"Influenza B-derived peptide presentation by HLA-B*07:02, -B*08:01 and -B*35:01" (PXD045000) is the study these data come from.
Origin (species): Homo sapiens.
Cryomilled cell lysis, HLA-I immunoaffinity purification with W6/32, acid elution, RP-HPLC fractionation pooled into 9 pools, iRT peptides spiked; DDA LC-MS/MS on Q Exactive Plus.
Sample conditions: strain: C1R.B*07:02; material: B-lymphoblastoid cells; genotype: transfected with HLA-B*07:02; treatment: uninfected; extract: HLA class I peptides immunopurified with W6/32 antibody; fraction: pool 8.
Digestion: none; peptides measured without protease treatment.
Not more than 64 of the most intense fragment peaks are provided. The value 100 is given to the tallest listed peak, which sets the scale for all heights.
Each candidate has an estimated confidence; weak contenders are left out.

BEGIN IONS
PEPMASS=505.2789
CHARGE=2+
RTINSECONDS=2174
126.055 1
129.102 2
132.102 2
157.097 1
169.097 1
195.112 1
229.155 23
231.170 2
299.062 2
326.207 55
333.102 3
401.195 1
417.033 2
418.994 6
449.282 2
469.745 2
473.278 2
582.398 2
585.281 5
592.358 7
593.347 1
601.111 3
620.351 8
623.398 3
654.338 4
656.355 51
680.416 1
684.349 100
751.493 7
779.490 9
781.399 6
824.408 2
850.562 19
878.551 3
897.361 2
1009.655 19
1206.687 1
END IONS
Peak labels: 132.102 y1 | 195.112 internal-PP | 229.155 y2 | 326.207 y3 | 401.195 b3 | 473.278 precursor-CH4SO^2+ | 585.281 b5 | 620.351 b6-CH4SO | 656.355 a6 | 684.349 b6 | 781.399 b7
Possible sequences:
- M(ox)PRPSVPPL	99%
Modified residues: oxidation on M1
Chemical formula: C45H76N12O12S
Precursor error: +0.6 ppm
Explained intensity: 70%
Cleavages seen: 5 of 8
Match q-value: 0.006
Protein: Nucleoporin NDC1 (NDC1, Q9BTX1)